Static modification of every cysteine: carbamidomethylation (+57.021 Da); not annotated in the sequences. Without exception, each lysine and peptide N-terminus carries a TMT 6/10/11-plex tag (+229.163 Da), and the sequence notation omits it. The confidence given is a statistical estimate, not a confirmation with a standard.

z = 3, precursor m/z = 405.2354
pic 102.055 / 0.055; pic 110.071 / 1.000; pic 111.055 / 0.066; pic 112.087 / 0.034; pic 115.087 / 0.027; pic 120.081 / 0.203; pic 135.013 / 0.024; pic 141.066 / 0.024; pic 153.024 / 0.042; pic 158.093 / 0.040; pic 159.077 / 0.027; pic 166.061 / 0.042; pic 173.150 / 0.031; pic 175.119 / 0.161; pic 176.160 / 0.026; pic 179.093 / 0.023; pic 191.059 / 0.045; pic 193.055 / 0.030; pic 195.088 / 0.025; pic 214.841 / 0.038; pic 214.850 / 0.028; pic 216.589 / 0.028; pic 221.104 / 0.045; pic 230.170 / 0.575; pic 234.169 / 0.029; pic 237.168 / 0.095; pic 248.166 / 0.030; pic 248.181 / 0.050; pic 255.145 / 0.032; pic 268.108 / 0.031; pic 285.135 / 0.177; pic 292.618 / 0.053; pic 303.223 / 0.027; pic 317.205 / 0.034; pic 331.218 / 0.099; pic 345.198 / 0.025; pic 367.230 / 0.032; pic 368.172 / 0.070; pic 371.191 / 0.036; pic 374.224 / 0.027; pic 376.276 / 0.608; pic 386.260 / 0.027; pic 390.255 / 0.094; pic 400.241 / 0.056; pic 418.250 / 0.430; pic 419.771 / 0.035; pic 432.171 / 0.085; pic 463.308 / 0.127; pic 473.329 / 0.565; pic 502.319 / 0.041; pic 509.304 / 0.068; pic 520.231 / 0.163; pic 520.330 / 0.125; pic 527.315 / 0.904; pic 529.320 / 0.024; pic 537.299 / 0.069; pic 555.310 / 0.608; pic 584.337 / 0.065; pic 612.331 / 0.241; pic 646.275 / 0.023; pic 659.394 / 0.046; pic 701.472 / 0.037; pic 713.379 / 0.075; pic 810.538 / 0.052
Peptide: TSHGEPK
How sure: 0.98
Mods: only the fixed ones
Monoisotopic mass: 1212.6868 Da
Precursor error: -2.0 ppm
Cleavages seen: 6 of 6
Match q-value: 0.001
Order not fixed by the main ion series: none
What each peak is: 102.055 Imm-E; 110.071 Imm-H; 195.088 int. HG; 230.170 intact tag; 237.168 y2^2+; 303.223 a1; 331.218 b1; 371.191 b5^2+; 376.276 y1; 390.255 a2; 400.241 b2-18; 418.250 b2; 473.329 y2; 527.315 a3; 537.299 b3-18; 555.310 b3; 584.337 a4; 612.331 b4; 659.394 y4

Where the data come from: The sample originates from Homo sapiens. Sample details: material: esophageal biopsy; multiplexed: Barrett's esophagus, paired adjacent normal and non-Barrett's control biopsies. The proteins were cleaved with trypsin. MS/MS acquired on Q Exactive HF-X. The peak lists were processed by MaxQuant, which moves fragments of known charge to their 1+ m/z.